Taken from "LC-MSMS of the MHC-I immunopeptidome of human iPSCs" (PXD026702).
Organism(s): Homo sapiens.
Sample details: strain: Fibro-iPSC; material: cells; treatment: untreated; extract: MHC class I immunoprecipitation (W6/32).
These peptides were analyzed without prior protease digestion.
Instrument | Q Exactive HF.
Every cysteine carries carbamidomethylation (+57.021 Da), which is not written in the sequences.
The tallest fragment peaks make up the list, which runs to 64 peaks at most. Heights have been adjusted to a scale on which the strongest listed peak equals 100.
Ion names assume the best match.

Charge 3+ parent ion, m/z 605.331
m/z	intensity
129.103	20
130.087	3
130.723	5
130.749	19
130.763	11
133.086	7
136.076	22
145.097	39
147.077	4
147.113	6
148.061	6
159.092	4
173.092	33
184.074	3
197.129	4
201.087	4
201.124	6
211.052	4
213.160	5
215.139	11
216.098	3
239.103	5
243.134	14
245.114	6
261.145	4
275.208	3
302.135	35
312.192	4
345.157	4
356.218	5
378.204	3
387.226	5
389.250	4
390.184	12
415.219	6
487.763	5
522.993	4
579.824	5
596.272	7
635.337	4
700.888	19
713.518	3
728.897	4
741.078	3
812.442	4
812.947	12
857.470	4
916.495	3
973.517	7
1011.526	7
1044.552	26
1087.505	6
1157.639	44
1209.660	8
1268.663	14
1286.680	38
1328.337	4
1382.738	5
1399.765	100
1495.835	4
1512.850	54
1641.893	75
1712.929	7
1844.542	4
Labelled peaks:
147.113	y1
275.208	y2
389.250	y3
916.495	y8
973.517	y9
1044.552	y10
1157.639	y11
1286.680	y12
1399.765	y13
1512.850	y14
1641.893	y15
1712.929	y16
173.092	b2
302.135	b3
415.219	b4
129.103	y1-H2O
130.087	y1-NH3
1268.663	y12-H2O
635.337	y12-NH3²⁺
1382.738	y13-NH3
1495.835	y14-NH3
812.442	y15-H2O²⁺
145.097	a2
387.226	a4
201.087	internal AE
215.139	internal EI-CO
243.134	internal EI
356.218	internal EIL
Peptide call: TAEILELAGNAARDNKK, 99%
Theoretical neutral mass: 1812.9694 Da
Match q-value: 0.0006
Measured neutral mass: 1812.971 Da
Order not shown by the fragments: N10-D14